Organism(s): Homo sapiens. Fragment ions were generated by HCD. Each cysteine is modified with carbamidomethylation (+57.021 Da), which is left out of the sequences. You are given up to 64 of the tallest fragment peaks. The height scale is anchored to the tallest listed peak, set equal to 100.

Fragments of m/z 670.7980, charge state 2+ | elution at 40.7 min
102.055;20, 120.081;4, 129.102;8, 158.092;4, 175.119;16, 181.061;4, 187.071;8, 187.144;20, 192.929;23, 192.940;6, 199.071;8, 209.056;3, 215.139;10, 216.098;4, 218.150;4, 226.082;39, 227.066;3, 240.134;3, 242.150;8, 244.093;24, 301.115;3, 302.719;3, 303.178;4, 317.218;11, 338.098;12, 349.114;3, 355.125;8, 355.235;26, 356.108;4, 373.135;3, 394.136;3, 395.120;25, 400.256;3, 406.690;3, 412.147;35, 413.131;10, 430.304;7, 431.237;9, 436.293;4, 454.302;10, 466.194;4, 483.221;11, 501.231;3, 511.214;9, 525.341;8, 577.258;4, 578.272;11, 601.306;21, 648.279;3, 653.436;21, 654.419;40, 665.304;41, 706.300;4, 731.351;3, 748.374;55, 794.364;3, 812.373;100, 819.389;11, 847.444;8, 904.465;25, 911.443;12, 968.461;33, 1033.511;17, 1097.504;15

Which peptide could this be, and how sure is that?
ENEGVFSM(+15.99)QQR (99%)

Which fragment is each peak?
812.37 is y6, 748.37 is y6-CH4SO, 665.30 is y5, 226.08 is b2-H2O, 412.15 is b4-H2O, 968.46 is y8, 904.47 is y8-CH4SO, 244.09 is b2, 601.31 is y5-CH4SO, 102.06 is a1, 1033.51 is y9-CH4SO, 175.12 is y1, 1097.50 is y9, 911.44 is y7, 578.27 is y4, 413.13 is b4-NH3, 431.24 is y3, 511.21 is b5-H2O, 355.13 is b3-H2O, 187.07 is int EG, 847.44 is y7-CH4SO, 158.09 is y1-NH3, 216.10 is a2, 120.08 is Imm-F, 303.18 is y2, 356.11 is b3-NH3, 406.69 is y6++, 227.07 is b2-NH3, 301.12 is int NEG, 373.14 is b3, 794.36 is y6-H2O, 648.28 is y5-NH3

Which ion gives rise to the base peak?
The annotation at m/z 812.373 is y6, which stands for the last 6 residues (FSMQQR), charge 1+.